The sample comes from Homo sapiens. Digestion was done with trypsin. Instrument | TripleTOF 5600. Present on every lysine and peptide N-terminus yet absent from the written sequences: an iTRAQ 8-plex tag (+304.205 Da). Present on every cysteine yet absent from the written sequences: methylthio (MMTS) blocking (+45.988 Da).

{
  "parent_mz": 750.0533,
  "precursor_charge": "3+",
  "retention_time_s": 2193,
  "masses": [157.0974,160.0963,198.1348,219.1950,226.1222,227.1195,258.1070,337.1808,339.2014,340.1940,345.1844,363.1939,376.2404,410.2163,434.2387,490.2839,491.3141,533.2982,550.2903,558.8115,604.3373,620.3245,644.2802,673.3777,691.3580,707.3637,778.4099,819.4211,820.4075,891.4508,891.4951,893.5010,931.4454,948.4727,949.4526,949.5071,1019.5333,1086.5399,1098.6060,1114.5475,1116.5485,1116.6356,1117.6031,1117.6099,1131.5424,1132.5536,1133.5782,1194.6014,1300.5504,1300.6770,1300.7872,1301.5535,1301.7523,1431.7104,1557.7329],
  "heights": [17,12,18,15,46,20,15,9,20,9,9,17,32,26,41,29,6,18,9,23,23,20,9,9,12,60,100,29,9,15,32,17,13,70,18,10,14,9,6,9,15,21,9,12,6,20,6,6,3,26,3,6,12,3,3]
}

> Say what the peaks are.
258.1070 internal-QE; 339.2014 internal-PQL; 345.1844 y(3)-H2O; 363.1939 y(3); 376.2404 b(1); 434.2387 y(4); 490.2839 b(2); 533.2982 y(5); 550.2903 y(11)-NH3(2+); 558.8115 y(11)(2+); 604.3373 b(3); 620.3245 y(6); 691.3580 b(4); 707.3637 y(7); 778.4099 y(8); 819.4211 b(5); 891.4951 y(9); 931.4454 b(6)-NH3; 948.4727 b(6); 1019.5333 y(10); 1098.6060 y(11)-H2O; 1114.5475 b(8)-H2O; 1132.5536 b(8); 1300.6770 y(13)

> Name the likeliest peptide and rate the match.
ANNSQEPSPQLASSVASTR - 0.99

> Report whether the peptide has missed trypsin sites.
None present.

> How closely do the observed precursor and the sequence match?
By calculation the m/z is 750.0539, which means an error of -0.8 ppm.

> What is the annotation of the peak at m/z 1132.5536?
You are looking at b(8) at m/z 1132.5536, which corresponds to the first 8 residues (ANNSQEPS), charge 1+.

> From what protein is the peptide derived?
PDZ and LIM domain protein 5 (PDLIM5, Q96HC4), residues 306 to 324.